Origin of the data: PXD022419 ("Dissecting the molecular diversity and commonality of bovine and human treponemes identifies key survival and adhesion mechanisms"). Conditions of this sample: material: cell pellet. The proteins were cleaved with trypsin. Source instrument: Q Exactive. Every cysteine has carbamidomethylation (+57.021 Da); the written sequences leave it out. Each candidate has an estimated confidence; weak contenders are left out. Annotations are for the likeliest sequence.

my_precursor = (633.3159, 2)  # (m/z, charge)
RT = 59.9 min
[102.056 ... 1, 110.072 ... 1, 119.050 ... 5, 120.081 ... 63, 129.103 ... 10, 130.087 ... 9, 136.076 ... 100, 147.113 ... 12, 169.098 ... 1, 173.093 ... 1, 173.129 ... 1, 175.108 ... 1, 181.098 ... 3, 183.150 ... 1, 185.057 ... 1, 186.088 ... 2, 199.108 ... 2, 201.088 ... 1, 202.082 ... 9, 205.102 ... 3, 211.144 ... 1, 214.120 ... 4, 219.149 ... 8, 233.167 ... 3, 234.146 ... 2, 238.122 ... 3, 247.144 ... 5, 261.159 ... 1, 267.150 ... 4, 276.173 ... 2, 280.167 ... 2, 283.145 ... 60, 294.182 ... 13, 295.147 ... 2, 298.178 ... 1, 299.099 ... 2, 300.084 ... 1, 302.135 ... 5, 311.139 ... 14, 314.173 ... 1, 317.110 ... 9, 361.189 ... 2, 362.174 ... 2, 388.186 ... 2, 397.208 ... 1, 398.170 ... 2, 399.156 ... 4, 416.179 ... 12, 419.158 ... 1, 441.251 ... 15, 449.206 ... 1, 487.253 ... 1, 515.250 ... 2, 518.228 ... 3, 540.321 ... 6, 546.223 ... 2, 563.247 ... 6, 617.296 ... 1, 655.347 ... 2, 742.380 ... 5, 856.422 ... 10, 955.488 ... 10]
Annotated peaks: y1 +K 147.113 | y2 +F 294.182 | y3 +F 441.251 | y4 +V 540.321 | y5 +D 655.347 | y6 +S 742.380 | y7 +N 856.422 | y8 +V 955.488 | b2 +YF 311.139 | y1-H2O 129.103 | y1-NH3 130.087 | y2-H2O 276.173 | a2 283.145 | int. NS 202.082 | int. VN 214.120 | int. FV-CO 219.149 | int. FV 247.144 | int. FF-CO 267.150 | int. FF 295.147 | int. NSD-H2O 299.099 | int. SDV 302.135 | int. NSD 317.110 | int. FVN 361.189 | int. DVF 362.174 | int. VNSD 416.179 | int. SDVF 449.206 | F immonium 120.081 | Y immonium 136.076
Plausible peptides: {"YFVNSDVFFK": 0.99}
PTMs: none; Chemical formula: C63H84N12O16; Monoisotopic mass: 1264.6128 Da; Precursor error: +3.5 ppm; Matched intensity: 85%; Bonds covered: 8 of 9; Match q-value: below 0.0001